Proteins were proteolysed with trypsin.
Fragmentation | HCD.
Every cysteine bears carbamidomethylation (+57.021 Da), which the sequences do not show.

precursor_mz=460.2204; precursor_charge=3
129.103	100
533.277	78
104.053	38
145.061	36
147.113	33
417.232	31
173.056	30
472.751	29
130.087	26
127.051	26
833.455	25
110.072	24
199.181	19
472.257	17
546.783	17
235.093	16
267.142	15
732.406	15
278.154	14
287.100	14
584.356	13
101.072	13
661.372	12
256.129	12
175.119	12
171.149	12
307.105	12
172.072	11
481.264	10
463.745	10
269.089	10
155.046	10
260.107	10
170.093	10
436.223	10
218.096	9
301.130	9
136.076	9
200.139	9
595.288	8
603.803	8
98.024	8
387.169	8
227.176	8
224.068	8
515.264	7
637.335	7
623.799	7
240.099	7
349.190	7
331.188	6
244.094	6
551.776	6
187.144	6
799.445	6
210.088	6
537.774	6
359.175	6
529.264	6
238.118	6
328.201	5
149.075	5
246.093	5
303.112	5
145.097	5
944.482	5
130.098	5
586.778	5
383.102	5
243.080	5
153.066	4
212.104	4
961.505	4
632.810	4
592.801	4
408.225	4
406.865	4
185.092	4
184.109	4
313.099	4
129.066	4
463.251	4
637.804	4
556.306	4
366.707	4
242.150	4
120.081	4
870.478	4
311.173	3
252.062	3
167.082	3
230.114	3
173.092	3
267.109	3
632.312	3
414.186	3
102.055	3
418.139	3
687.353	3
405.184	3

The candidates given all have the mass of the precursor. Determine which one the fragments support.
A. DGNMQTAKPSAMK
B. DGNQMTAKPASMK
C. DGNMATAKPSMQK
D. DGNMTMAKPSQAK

Chosen: A (DGNMQTAKPSAMK).

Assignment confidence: very strong
Identified fragments: 129.103: y1-H2O | 533.277: y5 | 104.053: imm. M | 145.061: a2 | 147.113: y1 | 417.232: y8++ | 173.056: b2 | 472.751: y9-NH3++ | 130.087: y1-NH3 | 833.455: y8 | 472.257: y9-H2O++ | 546.783: y10++ | 267.142: y5++ | 732.406: y7 | 278.154: y2 | 287.100: b3 | 101.072: imm. Q | 661.372: y6 | 256.129: internal-PSA | 172.072: internal-GN | 481.264: y9++ | 269.089: b3-H2O | 155.046: b2-H2O | 260.107: internal-MQ | 436.223: y4 | 218.096: internal-NM-CO | 200.139: internal-AK | 595.288: y11-NH3++ | 603.803: y11++ | 387.169: internal-PSAM | 515.264: y5-H2O | 623.799: y12-NH3++ | 349.190: y3 | 331.188: y6++ | 537.774: y10-H2O++ | 238.118: internal-PSA-H2O | 246.093: internal-NM | 303.112: internal-GNM | 145.097: internal-TA-CO | 944.482: y9-NH3 | 212.104: internal-QT-H2O | 961.505: y9 | 632.810: y12++ 13C | 408.225: y8-H2O++ | 185.092: internal-PS | 366.707: y7++ | 167.082: internal-PS-H2O | 230.114: internal-QT | 173.092: internal-TA | 632.312: y12++ | 418.139: b4